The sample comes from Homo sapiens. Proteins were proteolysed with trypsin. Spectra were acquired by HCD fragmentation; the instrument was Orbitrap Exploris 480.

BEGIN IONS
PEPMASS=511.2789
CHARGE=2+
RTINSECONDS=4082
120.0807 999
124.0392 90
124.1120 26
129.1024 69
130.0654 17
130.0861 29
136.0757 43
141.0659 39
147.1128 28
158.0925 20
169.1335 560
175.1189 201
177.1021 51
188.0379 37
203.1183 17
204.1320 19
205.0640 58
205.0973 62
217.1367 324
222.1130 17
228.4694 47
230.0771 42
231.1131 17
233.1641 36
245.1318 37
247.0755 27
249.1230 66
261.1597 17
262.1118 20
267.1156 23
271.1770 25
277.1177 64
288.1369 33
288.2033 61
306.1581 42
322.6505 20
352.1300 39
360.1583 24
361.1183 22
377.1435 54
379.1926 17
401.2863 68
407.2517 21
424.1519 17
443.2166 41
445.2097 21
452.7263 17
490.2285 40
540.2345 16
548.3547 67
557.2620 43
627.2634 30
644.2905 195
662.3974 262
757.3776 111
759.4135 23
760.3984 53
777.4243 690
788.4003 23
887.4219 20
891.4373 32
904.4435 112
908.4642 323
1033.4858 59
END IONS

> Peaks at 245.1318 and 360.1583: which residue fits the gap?
Delta = 115.0265; match: aspartate (D) (residue mass 115.0269).

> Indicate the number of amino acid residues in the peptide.
A total of 8 residues.

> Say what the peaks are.
175.12	y1 +R
288.20	y2 +I
401.29	y3 +L
548.35	y4 +F
662.40	y5 +N
777.42	y6 +D
908.46	y7 +M
245.13	b2 +LM
360.16	b3 +D
158.09	y1-NH3
271.18	y2-NH3
759.41	y6-H2O
760.40	y6-NH3
891.44	y7-NH3
217.14	a2
230.08	internal DN
233.16	internal FL-CO
247.08	internal MD
261.16	internal FL
361.12	internal MDN
377.14	internal DNF
490.23	internal DNFL
120.08	imm(F)

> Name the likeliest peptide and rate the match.
LMDNFLIR
Confidence: almost certain
Other possibilities: none

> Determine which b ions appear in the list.
b2 and b3.